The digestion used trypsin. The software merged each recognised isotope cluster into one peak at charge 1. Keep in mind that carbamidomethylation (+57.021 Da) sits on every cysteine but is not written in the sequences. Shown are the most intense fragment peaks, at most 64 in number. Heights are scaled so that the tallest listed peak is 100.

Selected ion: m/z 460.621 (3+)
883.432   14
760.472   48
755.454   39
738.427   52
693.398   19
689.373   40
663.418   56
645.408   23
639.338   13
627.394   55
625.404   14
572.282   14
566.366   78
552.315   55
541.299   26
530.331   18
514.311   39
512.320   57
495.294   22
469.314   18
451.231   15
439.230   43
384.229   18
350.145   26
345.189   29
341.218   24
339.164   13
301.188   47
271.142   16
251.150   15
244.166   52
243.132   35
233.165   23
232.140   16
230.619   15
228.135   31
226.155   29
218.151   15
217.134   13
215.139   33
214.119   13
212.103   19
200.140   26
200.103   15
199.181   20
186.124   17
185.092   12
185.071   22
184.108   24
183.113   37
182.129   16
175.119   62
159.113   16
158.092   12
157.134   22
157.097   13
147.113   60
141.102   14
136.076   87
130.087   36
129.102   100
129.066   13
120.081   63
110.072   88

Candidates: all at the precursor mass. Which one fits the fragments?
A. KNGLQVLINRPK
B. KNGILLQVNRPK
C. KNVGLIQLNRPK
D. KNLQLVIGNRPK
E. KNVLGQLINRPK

C fits best. Matching b and y ions: 5 for A, 3 for B, 7 for C, 3 for D and 5 for E.

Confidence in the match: firm, 99%
Peak annotations: 129.102 y1-H2O; 130.087 y1-NH3; 147.113 y1; 226.155 y2-H2O; 244.166 y2; 271.142 internal NVG; 495.294 b5-NH3; 512.320 b5; 514.311 y4; 625.404 b6; 627.394 y5; 738.427 y6-NH3; 755.454 y6